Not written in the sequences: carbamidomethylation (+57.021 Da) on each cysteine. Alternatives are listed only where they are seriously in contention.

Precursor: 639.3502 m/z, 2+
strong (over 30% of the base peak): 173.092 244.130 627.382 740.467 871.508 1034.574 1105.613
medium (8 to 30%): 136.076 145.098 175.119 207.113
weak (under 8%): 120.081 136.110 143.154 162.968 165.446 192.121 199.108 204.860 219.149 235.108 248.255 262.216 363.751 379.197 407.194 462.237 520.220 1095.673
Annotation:
m/z 175.119: y1
m/z 627.382: y5
m/z 740.467: y6
m/z 871.508: y7
m/z 1034.574: y8
m/z 1105.613: y9
m/z 173.092: b2
m/z 244.130: b3
m/z 407.194: b4
m/z 520.220: b5-18
m/z 145.098: a2
m/z 379.197: a4
m/z 207.113: int AY-28
m/z 235.108: int AY
m/z 136.076: immonium Y
Potential peptides:
1. TAAYMLPILER - 0.99
Modified residues: none | Elemental formula: C58H96N14O16S | Theoretical neutral mass: 1276.6849 Da | Precursor error: +0.7 ppm | Explained intensity: 93% | Backbone bonds with an ion: 6 of 10 | Observed mass: 1276.686 Da

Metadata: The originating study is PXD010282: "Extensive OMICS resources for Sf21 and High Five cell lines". The study covers Spodoptera frugiperda and Trichoplusia ni. Protein cleavage by trypsin. Charge deconvolution was applied to those fragments whose charge was readable.